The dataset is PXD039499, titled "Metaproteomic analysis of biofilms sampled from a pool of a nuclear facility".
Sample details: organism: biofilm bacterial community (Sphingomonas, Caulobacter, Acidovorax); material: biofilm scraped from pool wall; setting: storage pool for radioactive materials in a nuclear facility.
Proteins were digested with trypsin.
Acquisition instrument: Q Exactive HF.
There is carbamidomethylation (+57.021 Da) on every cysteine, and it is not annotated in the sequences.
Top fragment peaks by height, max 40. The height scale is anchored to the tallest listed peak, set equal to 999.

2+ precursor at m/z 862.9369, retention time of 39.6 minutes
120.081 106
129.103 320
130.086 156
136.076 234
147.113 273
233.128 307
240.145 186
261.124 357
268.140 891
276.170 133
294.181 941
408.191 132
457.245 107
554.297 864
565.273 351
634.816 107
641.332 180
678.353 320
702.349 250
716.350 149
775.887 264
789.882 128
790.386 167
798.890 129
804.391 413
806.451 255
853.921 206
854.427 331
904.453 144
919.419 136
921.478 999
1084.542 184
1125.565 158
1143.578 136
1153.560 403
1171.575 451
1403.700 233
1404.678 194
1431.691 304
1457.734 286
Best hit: (pyro)-QRPAEIKDYSPYFK [0.99]
Molecular formula: C81H117N19O23
Mass error: +1.3 ppm
Bonds covered: 10 of 13
Measured neutral mass: 1723.859 Da
Explained peaks: 120.081 -> immonium F, 129.103 -> y1-H2O, 130.086 -> y1-NH3, 136.076 -> immonium Y, 147.113 -> y1, 233.128 -> PY-CO internal, 240.145 -> a2, 261.124 -> PY internal, 268.140 -> b2, 276.170 -> y2-H2O, 294.181 -> y2, 408.191 -> PYF internal, 457.245 -> y3, 554.297 -> y4, 565.273 -> b5, 634.816 -> b11²⁺, 641.332 -> y5, 678.353 -> b6, 716.350 -> b12²⁺, 789.882 -> b13²⁺, 790.386 -> b13²⁺+i, 804.391 -> y6, 806.451 -> b7, 854.427 -> prec-NH3²⁺, 904.453 -> b8-NH3, 919.419 -> y7, 921.478 -> b8, 1084.542 -> b9, 1143.578 -> y9-NH3, 1153.560 -> b10-H2O, 1171.575 -> b10, 1403.700 -> a12, 1431.691 -> b12, 1457.734 -> y12